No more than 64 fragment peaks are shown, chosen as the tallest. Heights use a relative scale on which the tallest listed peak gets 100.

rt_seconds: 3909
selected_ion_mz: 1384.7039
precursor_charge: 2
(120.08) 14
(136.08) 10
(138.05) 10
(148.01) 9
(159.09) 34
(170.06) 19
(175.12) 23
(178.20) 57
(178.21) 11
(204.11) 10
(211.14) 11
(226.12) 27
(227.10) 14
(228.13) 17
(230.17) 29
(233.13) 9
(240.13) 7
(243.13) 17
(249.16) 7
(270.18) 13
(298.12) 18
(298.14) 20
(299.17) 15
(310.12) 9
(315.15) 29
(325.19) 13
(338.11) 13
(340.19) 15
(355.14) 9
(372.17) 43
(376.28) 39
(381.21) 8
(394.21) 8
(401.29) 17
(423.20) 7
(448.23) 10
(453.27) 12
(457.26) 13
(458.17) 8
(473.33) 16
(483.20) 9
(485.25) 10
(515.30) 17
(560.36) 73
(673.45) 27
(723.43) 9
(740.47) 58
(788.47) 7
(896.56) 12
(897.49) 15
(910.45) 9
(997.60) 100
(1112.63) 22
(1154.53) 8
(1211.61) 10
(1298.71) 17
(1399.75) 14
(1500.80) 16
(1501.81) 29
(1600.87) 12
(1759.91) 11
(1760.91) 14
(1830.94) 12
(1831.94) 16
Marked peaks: y1 +R (175.12) | y3 +LL (401.29) | y6 +PLE (740.47) | y8 +GV (896.56) | y9 +T (997.60) | y10 +D (1112.63) | y11 +W (1298.71) | y12 +T (1399.75) | y13 +T (1500.80) | y15 +C(cam)V (1759.91) | y16 +A (1830.94) | b2 +WQ (315.15) | b3 +G (372.17) | b4 +L (485.25) | y6-NH3 (723.43) | b2-NH3 (298.12) | b3-NH3 (355.14) | a4 (457.26) | internal-GLV (270.18) | internal-PEA (298.14) | internal-QGL (299.17) | internal-VQP (325.19) | internal-PLE (340.19) | internal-PLEL (453.27) | internal-PEAC(cam) (458.17) | Imm-W (159.09) | y15 M+1 (1760.91) | y16 M+1 (1831.94)
Proposed sequence: WQGLVQPEAC(cam)VTTWDTGVPLELLR 99%
Modifications: carbamidomethylation on C10; Molecular formula: C125H194N32O37S; Theoretical neutral mass: 2767.4003 Da; Error: -2.6 ppm; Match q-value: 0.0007; Source protein: 2-oxoadipate dehydrogenase complex component E1 (Dhtkd1, A2ATU0); Protein positions: 510-533; Measured neutral mass: 2767.393 Da; Order taken from the database: W1-Q2, V5-E8, C10-V11, G17-V18, P19-E21

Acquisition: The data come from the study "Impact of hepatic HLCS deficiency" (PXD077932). Origin (species): Mus musculus. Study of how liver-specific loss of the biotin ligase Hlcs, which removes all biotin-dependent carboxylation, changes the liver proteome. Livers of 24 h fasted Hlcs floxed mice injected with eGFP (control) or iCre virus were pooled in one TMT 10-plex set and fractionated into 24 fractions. Recorded for this sample: run type: fraction series; material: liver; genotype: Hlcs floxed; time: 24 h fasted; tmt mix: eGFP-injected control and iCre-injected Hlcs liver knockout; fraction: 1. Enzymatic digestion was performed using trypsin. Instrument: Orbitrap Fusion Lumos (fragmentation by HCD).